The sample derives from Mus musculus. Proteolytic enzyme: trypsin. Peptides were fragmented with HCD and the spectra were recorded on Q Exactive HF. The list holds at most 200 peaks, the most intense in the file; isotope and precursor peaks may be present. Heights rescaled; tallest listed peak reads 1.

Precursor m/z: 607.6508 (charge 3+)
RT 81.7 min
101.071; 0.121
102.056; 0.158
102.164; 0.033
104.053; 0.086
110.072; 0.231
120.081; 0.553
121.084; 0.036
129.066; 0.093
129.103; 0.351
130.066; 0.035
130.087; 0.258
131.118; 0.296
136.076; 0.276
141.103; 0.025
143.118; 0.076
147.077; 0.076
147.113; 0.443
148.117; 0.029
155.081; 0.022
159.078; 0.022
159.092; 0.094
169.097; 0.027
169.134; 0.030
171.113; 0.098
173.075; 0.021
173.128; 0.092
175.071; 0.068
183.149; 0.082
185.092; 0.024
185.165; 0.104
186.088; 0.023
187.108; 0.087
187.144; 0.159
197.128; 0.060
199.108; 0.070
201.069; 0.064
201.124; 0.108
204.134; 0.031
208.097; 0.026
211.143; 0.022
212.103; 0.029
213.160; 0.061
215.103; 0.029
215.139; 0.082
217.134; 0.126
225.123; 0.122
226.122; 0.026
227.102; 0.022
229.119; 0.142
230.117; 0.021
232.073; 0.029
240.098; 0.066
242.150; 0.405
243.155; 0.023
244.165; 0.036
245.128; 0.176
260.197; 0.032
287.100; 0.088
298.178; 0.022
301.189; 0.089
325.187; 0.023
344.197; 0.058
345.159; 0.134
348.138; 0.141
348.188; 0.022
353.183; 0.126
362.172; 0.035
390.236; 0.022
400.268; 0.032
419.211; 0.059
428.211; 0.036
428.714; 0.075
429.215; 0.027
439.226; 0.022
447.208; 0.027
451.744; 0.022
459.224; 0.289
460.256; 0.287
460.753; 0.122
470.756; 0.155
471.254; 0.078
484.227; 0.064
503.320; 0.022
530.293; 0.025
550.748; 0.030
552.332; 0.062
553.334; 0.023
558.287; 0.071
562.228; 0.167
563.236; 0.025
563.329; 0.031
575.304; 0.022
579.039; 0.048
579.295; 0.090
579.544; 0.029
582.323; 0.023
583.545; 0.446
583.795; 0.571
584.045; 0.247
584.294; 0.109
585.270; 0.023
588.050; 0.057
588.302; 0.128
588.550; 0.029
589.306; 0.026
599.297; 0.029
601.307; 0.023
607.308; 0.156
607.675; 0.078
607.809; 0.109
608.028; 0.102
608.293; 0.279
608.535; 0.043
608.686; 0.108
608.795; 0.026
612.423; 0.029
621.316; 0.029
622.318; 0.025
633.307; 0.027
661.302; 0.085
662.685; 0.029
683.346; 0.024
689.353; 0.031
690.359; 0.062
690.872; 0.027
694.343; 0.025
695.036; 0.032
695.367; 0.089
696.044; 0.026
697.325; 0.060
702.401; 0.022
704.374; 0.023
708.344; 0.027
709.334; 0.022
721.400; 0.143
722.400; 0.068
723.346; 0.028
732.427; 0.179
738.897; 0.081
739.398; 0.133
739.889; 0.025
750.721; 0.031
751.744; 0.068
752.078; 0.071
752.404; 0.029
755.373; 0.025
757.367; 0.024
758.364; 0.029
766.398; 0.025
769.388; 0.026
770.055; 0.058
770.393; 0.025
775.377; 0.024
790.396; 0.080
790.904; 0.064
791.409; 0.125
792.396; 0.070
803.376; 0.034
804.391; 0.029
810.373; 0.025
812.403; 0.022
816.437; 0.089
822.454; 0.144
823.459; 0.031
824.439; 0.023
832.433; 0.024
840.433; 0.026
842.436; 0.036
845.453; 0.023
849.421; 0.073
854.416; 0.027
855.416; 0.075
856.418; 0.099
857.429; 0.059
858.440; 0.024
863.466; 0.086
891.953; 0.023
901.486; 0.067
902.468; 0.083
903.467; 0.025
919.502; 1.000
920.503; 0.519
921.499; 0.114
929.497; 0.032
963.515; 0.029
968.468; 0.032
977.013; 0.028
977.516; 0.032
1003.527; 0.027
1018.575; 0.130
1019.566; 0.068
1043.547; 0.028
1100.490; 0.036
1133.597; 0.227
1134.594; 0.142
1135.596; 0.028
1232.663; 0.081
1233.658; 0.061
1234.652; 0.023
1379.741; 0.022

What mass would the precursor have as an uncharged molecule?
1819.931 Da, found by subtracting 1.00728 from the m/z and multiplying the difference by 3.

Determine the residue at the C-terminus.
K (lysine).

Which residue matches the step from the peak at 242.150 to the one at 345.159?
gap=103.009; residue=cysteine (C); residue mass=103.009

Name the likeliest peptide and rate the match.
LQCPFVDVPTGTYPRK
Certainty: 0.99
Also possible: -

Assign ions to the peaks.
y1: 147.113
y3: 400.268
y4: 563.329
y6: 721.400
y7: 822.454
y8: 919.502
y8 2+: 460.256
y9: 1018.575
y10: 1133.597
y11: 1232.663
y12: 1379.741
y13 2+: 738.897
y14 2+: 790.396
b2: 242.150
b3: 345.159
b7: 803.376
y1-H2O: 129.103
y1-NH3: 130.087
y6-NH3: 704.374
y8-H2O: 901.486
y8-NH3: 902.468
y8-NH3 2+: 451.744
b2-NH3: 225.123
a7: 775.377
internal VPT: 298.178
internal PFV: 344.197
internal CPF: 348.138
internal FVD: 362.172
internal CPFV: 447.208
internal PFVD: 459.224
imm(Q): 101.071
imm(F): 120.081
imm(Y): 136.076
imm(F) 13C: 121.084
y1 13C: 148.117
b2 13C: 243.155
y8 2+ 13C: 460.753
y6 13C: 722.400
y13 2+ 13C: 739.398
y14 2+ 13C: 790.904
y7 13C: 823.459
y8-NH3 13C: 903.467
y8 13C: 920.503
y8 13C2: 921.499
y10 13C: 1134.594
y10 13C2: 1135.596
y11 13C: 1233.658
y11 13C2: 1234.652